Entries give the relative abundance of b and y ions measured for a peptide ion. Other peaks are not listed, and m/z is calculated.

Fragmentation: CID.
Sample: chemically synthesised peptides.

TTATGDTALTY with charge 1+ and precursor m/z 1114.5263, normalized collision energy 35
1) 375.187[3.7%] b4
2) 396.213[2.0%] y3
3) 432.209[1.0%] b5
4) 467.250[2.5%] y4
5) 547.236[12.3%] b6
6) 568.298[7.6%] y5
7) 648.284[17.2%] b7
8) 683.325[59.6%] y6
9) 719.321[42.0%] b8
10) 740.346[6.1%] y7
11) 832.405[100.0%] b9
12) 841.394[20.7%] y8
13) 912.431[21.1%] y9
14) 933.452[87.6%] b10
15) 1013.479[0.4%] y10

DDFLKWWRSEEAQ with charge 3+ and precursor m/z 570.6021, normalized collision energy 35
1) 218.114[3.3%] y2
2) 231.061[4.3%] b2
3) 310.158[0.1%] b5²⁺
4) 347.156[0.8%] y3
5) 360.170[0.5%] y6²⁺
6) 378.130[4.9%] b3
7) 403.198[0.2%] b6²⁺
8) 453.209[0.5%] y7²⁺
9) 476.199[0.5%] y4
10) 491.214[4.1%] b4
11) 496.237[0.8%] b7²⁺
12) 546.249[2.5%] y8²⁺
13) 563.231[1.0%] y5
14) 574.288[0.3%] b8²⁺
15) 610.296[4.7%] y9²⁺
16) 617.804[0.9%] b9²⁺
17) 619.309[0.6%] b5
18) 666.838[12.3%] y10²⁺
19) 719.332[1.0%] y6
20) 740.373[32.2%] y11²⁺
21) 746.846[52.8%] b11²⁺
22) 782.365[100.0%] b12²⁺
23) 797.886[0.8%] y12²⁺
24) 805.388[0.5%] b6
25) 905.411[0.2%] y7
26) 991.467[0.3%] b7
27) 1091.490[0.1%] y8
28) 1147.568[0.1%] b8
29) 1219.585[0.1%] y9
30) 1332.670[0.1%] y10

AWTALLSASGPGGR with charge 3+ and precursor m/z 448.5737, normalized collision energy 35
1) 145.085[2.8%] y3²⁺
2) 175.119[7.8%] y1
3) 193.611[21.6%] y4²⁺
4) 222.122[13.4%] y5²⁺
5) 232.140[3.3%] y2
6) 258.124[5.7%] b2
7) 265.638[29.4%] y6²⁺
8) 289.162[9.6%] y3
9) 301.156[15.6%] y7²⁺
10) 344.672[22.6%] y8²⁺
11) 359.171[4.6%] b3
12) 386.215[100.0%] y4
13) 401.214[9.4%] y9²⁺
14) 430.208[35.1%] b4
15) 443.236[67.3%] y5
16) 457.756[4.2%] y10²⁺
17) 493.275[3.7%] y11²⁺
18) 530.268[54.1%] y6
19) 543.293[7.3%] b5
20) 543.799[7.3%] y12²⁺
21) 601.305[6.5%] y7
22) 656.377[7.0%] b6
23) 688.337[3.0%] y8
24) 743.409[1.5%] b7
25) 801.421[0.1%] y9
26) 814.446[1.6%] b8
27) 901.478[0.1%] b9
28) 958.499[0.7%] b10

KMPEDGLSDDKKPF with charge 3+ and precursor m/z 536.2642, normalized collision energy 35
1) 166.086[1.0%] y1
2) 179.101[0.1%] b3²⁺
3) 196.121[0.1%] y3²⁺
4) 260.143[6.7%] b2
5) 260.168[6.7%] y4²⁺
6) 263.139[15.2%] y2
7) 301.136[0.1%] b5²⁺
8) 317.682[6.1%] y5²⁺
9) 329.647[0.2%] b6²⁺
10) 357.195[0.5%] b3
11) 375.195[1.7%] y6²⁺
12) 386.189[0.4%] b7²⁺
13) 391.234[3.0%] y3
14) 418.711[8.9%] y7²⁺
15) 429.705[0.9%] b8²⁺
16) 475.253[1.8%] y8²⁺
17) 486.238[1.3%] b4
18) 487.218[2.3%] b9²⁺
19) 503.764[10.8%] y9²⁺
20) 519.329[6.5%] y4
21) 561.277[4.7%] y10²⁺
22) 601.265[5.1%] b5
23) 608.779[0.9%] b11²⁺
24) 625.799[1.6%] y11²⁺
25) 634.356[2.8%] y5
26) 658.286[3.5%] b6
27) 672.827[3.8%] b12²⁺
28) 674.325[100.0%] y12²⁺
29) 721.353[7.5%] b13²⁺
30) 739.845[73.7%] y13²⁺
31) 749.383[2.5%] y6
32) 771.371[2.6%] b7
33) 836.415[5.1%] y7
34) 858.403[0.5%] b8
35) 949.499[0.3%] y8
36) 973.430[2.0%] b9
37) 1006.520[2.6%] y9
38) 1088.456[2.1%] b10
39) 1121.547[1.0%] y10
40) 1216.551[2.6%] b11
41) 1250.590[0.1%] y11
42) 1347.643[0.1%] y12